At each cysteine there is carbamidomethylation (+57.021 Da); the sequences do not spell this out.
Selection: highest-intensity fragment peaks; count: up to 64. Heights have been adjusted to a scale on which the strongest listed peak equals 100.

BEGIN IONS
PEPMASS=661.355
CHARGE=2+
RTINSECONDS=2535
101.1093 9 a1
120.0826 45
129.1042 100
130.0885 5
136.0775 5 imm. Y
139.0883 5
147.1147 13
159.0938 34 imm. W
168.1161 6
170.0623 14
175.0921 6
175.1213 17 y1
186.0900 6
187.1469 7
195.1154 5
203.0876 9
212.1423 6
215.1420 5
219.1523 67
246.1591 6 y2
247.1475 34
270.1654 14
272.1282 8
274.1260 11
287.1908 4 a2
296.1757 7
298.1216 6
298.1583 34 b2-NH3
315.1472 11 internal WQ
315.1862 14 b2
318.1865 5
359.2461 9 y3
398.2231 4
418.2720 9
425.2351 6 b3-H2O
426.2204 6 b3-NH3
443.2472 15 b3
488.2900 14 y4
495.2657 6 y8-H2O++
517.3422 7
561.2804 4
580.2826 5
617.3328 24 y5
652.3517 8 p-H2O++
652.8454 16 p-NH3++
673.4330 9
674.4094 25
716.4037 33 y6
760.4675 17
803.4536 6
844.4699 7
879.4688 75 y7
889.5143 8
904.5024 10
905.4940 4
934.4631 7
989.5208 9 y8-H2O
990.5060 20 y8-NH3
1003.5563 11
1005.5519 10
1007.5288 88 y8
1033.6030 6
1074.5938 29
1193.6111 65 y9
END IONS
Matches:
1. KWQYVEEIAR | confident, 99%
Chemical formula: C61H92N16O17; Calculated monoisotopic mass: 1320.6826 Da; Intensity explained: 49%; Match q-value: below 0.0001; Species: Carnobacterium divergens; Measured neutral mass: 1320.695 Da; Residues the ladder does not order: none
Apparently also in the isolation window: FVANESGVVTAVK, charge 2, m/z 660.87; its peaks: y1 147.11, b2 247.15, b3 318.19, y4 418.27, y5 517.34, y7 673.43, y8 760.47, y9 889.51, y10 1003.56, y11 1074.59

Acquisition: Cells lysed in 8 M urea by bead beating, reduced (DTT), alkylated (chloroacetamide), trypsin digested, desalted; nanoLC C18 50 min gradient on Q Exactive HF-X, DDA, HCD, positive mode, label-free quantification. Recorded for this sample: material: bacterial cells; medium: meat simulation medium; time: exponential growth phase. The protease here was trypsin. For these measurements the instrument was Q Exactive HF-X and fragmentation was done by HCD.